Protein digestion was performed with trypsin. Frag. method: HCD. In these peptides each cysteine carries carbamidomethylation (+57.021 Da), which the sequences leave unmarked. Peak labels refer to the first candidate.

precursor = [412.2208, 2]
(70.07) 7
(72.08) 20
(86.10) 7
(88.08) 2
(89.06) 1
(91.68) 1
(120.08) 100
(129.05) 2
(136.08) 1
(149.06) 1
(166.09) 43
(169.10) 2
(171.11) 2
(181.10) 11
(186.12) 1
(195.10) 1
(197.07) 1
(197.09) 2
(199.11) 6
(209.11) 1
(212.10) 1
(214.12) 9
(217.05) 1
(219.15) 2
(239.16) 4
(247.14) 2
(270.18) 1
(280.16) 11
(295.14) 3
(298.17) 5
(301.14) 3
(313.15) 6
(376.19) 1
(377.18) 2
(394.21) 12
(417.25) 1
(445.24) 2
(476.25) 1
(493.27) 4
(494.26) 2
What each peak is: 166.09 [y1+], 313.15 [y2+], 214.12 [b2+], 197.09 [b2-NH3+], 394.21 [b4-H2O+], 493.27 [b5-H2O+], 494.26 [b5-NH3+], 186.12 [a2+], 171.11 [int. PT-CO], 181.10 [int. PT-H2O], 199.11 [int. PT], 212.10 [int. NP], 219.15 [int. VF-CO], 247.14 [int. VF], 280.16 [int. PTV-H2O], 298.17 [int. PTV], 445.24 [int. PTVF], 70.07 [imm. P], 72.08 [imm. V], 120.08 [imm. F]
Candidate peptides:
- VNPTVFF: 0.75